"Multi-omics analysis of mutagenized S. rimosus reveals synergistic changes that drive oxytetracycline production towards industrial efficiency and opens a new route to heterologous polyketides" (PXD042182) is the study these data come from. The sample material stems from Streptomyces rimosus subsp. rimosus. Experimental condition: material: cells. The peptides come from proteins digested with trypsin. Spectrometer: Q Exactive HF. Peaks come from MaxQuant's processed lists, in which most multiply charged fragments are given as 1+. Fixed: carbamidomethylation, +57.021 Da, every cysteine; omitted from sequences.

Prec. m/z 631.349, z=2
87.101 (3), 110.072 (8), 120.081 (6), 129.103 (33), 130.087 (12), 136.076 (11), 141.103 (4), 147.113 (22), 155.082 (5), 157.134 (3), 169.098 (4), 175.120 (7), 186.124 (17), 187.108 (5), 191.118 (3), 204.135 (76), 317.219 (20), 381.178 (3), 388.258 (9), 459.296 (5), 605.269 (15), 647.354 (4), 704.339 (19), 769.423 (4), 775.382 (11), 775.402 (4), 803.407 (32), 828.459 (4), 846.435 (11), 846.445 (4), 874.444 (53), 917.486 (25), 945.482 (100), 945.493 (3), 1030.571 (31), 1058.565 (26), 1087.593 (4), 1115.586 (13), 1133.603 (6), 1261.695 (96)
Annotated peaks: {"y1 +K": 147.11, "y2 +G": 204.14, "y3 +I": 317.22, "y4 +A": 388.26, "y5 +A": 459.30, "b5": 605.27, "b6 +V": 704.34, "b7 +V": 803.41, "b8 +A": 874.44, "b9 +A": 945.48, "b10 +I": 1058.57, "b11 +G": 1115.59, "y1-H2O": 129.10, "y1-NH3": 130.09, "y2-H2O": 186.12, "y2-NH3": 187.11, "a2": 191.12, "a8": 846.45, "a9": 917.49, "a10": 1030.57, "a11": 1087.59, "precursor": 1261.70, "imm F": 120.08}
Candidate peptides:
* AFRDDVVAAIGK	99%
Modified residues: none
Formula: C56H92N16O17
Calculated monoisotopic mass: 1260.6826 Da
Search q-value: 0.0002
Species: Streptomyces rimosus
Measured neutral mass: 1260.683 Da